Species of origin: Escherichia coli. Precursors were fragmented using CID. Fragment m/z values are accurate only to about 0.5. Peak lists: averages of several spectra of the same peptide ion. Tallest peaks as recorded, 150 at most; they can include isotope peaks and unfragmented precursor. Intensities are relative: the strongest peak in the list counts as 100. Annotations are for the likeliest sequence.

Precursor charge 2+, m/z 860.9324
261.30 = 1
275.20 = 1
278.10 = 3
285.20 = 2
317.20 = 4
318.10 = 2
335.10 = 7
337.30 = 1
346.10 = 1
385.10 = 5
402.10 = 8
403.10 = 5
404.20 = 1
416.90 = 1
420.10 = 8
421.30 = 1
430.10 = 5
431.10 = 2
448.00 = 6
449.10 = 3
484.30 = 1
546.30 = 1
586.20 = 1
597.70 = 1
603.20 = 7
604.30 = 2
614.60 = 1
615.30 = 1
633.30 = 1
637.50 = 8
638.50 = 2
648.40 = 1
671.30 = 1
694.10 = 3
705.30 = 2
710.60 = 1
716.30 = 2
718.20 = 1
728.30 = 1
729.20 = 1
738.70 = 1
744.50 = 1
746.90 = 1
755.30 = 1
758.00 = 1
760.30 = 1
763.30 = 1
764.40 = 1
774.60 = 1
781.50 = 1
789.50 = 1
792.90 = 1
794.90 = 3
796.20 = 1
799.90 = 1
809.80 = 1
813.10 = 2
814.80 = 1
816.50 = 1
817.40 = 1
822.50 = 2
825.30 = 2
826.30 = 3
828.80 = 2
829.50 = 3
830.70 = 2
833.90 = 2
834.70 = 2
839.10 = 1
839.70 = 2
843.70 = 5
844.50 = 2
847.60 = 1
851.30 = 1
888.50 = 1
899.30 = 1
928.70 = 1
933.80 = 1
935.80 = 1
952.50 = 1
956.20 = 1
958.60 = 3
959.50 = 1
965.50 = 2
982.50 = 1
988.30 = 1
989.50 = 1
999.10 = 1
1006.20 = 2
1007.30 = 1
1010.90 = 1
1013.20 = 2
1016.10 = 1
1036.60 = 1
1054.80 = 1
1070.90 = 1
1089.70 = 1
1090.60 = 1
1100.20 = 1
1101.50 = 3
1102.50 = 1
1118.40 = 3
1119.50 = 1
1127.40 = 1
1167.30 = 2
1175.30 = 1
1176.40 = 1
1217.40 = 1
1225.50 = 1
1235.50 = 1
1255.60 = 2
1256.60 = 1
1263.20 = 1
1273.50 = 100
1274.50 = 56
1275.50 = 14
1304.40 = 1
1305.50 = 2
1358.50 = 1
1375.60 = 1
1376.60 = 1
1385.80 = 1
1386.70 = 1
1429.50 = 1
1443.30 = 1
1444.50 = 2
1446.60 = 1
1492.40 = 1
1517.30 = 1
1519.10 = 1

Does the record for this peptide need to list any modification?
No, none to report.

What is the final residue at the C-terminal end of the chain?
Lysine (K).

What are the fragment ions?
y7 603.20, y8 +L 716.30, y9 +I 829.50, y10 +E 958.60, y13 +PSM 1273.50, y13++ 637.50, y14++ +I 694.10, b2 +YN 278.10, b3 +G 335.10, b4 +I 448.00, b10 1118.40, b3-H2O 317.20, b4-H2O 430.10, b10-NH3 1101.50, a4 420.10, y7 M+1 604.30, y10 M+1 959.50, b10-NH3 M+1 1102.50, b10 M+1 1119.50, y13 M+1 1274.50

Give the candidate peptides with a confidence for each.
  YNGIPSMEILGEAAAGK	very strong

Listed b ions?
b2, b3, b4 and b10.

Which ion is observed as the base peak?
m/z 1273.50 represents y13, namely the last 13 residues (PSMEILGEAAAGK), charge 1+.